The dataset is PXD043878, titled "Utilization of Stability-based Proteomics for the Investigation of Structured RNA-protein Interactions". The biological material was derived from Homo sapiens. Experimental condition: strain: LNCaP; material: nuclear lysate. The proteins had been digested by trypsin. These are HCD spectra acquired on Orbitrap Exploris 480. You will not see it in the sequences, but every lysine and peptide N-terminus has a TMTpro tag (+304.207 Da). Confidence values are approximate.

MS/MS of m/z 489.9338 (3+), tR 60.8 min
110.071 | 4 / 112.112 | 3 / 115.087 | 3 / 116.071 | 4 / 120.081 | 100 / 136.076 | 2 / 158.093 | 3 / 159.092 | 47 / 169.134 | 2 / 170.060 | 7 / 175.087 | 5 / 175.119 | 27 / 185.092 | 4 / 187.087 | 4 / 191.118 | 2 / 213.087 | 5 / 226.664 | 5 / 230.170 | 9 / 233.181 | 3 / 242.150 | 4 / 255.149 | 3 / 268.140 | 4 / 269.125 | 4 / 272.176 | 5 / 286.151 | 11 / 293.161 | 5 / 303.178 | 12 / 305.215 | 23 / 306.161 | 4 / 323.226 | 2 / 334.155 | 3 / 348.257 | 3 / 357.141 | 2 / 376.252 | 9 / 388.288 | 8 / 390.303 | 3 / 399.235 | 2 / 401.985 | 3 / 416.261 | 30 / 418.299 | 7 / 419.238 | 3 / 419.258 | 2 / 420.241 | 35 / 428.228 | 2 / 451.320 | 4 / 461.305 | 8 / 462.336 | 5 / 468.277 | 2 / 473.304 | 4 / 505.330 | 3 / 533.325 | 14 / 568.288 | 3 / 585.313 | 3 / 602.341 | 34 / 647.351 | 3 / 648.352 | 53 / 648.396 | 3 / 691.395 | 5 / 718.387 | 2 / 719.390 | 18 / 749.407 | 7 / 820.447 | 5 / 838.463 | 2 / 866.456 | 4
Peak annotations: 120.08 -> imm. F, 158.09 -> y1-NH3+, 159.09 -> imm. W, 175.12 -> y1+, 242.15 -> int. LQ, 286.15 -> y2-NH3+, 293.16 -> y4-NH3++, 303.18 -> y2+, 305.22 -> cleaved tag, 306.16 -> int. FW-CO, 334.16 -> int. FW, 399.24 -> y3-NH3+, 416.26 -> y3+, 420.24 -> b1+, 428.23 -> int. WLQ, 505.33 -> a2+, 533.33 -> b2+, 585.31 -> y4-NH3+, 602.34 -> y4+, 648.35 -> b3+, 691.40 -> a4+, 719.39 -> b4+, 749.41 -> y5+, 820.45 -> y6+, 838.46 -> a5+, 866.46 -> b5+
Shortlist: {"DIDAFWLQR": "99%"}
Modifications: only the fixed ones | Share of listed intensity explained: 74% | Cleavages seen: 8 of 8 | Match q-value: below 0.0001 | From protein: U5 small nuclear ribonucleoprotein 200 kDa helicase (SNRNP200, O75643) | Protein positions: 262-270 | Species: Homo sapiens | Stretches of unproven order: none